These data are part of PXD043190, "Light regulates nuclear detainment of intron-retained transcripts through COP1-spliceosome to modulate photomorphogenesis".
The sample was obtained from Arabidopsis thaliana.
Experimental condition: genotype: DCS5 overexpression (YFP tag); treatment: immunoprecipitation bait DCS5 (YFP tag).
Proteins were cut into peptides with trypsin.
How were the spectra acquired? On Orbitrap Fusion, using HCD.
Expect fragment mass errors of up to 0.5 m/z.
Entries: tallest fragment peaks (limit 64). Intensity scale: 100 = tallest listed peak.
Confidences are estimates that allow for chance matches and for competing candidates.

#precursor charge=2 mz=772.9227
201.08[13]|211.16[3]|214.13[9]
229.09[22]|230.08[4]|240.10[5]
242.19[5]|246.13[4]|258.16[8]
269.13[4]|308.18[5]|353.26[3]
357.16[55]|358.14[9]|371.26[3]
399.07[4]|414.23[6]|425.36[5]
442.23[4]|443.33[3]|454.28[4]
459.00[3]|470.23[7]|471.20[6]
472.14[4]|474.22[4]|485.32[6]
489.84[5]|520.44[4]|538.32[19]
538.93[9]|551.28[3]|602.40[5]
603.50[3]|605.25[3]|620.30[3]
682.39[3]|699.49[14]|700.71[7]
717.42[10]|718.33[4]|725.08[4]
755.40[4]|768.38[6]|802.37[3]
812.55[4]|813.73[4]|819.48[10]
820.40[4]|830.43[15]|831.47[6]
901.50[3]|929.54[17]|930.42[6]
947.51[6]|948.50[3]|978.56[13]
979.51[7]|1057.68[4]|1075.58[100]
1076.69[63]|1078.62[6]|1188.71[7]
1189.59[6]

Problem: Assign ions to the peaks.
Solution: 201.08 is a2; 211.16 is b2-H2O; 229.09 is b2; 246.13 is y2; 357.16 is b3; 358.14 is b3 isotope; 442.23 is a4; 470.23 is b4; 474.22 is y4; 489.84 is y8^2; 538.32 is y9^2; 605.25 is y5; 768.38 is y6; 978.56 is y8; 979.51 is y8 isotope; 1075.58 is y9; 1076.69 is y9 isotope; 1188.71 is y10; 1189.59 is y10 isotope

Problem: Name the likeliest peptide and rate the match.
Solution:
1. VEQLPPLYMDLVK, 99%

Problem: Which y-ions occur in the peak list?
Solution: y2, y4, y5, y6, y8, y9 and y10.

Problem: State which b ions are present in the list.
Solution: b2, b3 and b4.